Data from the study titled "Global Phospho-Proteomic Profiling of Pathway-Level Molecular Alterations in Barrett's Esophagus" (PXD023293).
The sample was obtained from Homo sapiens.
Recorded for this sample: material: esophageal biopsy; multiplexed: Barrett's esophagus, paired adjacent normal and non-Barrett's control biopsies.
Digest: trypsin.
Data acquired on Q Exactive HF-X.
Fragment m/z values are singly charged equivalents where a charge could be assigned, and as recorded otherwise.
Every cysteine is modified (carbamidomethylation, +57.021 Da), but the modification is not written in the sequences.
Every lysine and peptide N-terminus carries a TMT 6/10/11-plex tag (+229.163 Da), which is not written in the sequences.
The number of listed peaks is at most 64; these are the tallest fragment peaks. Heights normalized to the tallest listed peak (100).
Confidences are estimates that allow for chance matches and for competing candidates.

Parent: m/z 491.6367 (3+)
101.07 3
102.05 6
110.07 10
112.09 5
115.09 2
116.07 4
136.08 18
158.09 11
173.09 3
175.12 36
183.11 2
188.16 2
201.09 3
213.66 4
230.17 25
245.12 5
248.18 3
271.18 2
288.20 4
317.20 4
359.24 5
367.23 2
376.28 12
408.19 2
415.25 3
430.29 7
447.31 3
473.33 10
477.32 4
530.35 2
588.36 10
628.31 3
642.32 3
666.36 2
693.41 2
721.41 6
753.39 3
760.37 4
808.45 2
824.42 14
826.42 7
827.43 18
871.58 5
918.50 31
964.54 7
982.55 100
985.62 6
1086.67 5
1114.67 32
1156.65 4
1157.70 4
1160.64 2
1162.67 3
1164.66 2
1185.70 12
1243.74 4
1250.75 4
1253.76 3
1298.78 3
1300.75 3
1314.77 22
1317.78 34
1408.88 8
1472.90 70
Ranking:
* GQVKNEALR: 99%
PTMs: only the fixed ones | Precursor error: +0.4 ppm | Cleavages seen: 6 of 8 | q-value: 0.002 | Protein match: Cell division cycle protein 23 homolog (CDC23, Q9UJX2) | Taxon: Homo sapiens | Order not fixed by the main ion series: G1-Q2, V3-K4
Peaks accounted for: p = 1472.90, y1 = 175.12, b6 = 1114.67, intact tag = 230.17, b7 = 1185.70, y1-NH3 = 158.09, b5 = 985.62, imm E = 102.05, a6 = 1086.67, imm R-NH3 = 112.09, b4 = 871.58, y3 = 359.24, y2 = 288.20, a7 = 1157.70, b8 = 1298.78, b2 = 415.25, imm Q = 101.07, y2-NH3 = 271.18